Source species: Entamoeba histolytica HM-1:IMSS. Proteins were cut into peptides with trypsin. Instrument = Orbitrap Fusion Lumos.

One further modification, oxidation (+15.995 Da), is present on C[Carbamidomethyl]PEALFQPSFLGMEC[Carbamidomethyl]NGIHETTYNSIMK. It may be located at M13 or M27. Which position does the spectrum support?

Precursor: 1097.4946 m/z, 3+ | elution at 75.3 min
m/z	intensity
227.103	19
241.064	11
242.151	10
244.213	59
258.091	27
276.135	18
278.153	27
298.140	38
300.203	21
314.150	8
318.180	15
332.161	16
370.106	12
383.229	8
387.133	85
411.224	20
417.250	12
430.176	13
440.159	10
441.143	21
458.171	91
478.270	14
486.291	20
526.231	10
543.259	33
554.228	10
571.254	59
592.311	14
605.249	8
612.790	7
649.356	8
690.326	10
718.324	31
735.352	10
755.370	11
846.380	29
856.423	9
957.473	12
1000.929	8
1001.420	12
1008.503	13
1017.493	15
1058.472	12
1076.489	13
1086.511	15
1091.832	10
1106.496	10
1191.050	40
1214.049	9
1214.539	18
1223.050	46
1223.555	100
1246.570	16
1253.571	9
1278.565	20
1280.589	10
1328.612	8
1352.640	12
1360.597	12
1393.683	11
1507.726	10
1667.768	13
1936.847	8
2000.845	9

site: M13 | peptide: C[Carbamidomethyl]PEALFQPSFLGM[Oxidation]EC[Carbamidomethyl]NGIHETTYNSIMK. There is a fit between y2 at 278.153, y5 at 592.311 and y9 at 1086.511 and M13, and none between y2 at 278.153, y5 at 592.311 and y9 at 1086.511 and M27.

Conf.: 99%
What each peak is:
227.103,PE internal
258.091,b2
276.135,FQ internal
278.153,y2
298.140,PEA internal
314.150,PSF-H2O internal
318.180,FLG internal
332.161,PSF internal
387.133,b3
411.224,PEAL internal
430.176,a4
440.159,b4-H2O
458.171,b4
478.270,y4
543.259,a5
571.254,b5
592.311,y5
690.326,a6
718.324,b6
755.370,y6
846.380,b7
856.423,y7
957.473,y8
1000.929,y17^2+
1086.511,y9
1191.050,y21-CH4SO^2+
1214.049,y21-H2O^2+
1214.539,y21-NH3^2+
1223.050,y21^2+
1223.555,y21^2+ iso1
1278.565,y22-NH3^2+
1328.612,y23-CH4SO^2+
1360.597,y23^2+
1393.683,y12
1507.726,y13
1667.768,y14
1936.847,y17-CH4SO
2000.845,y17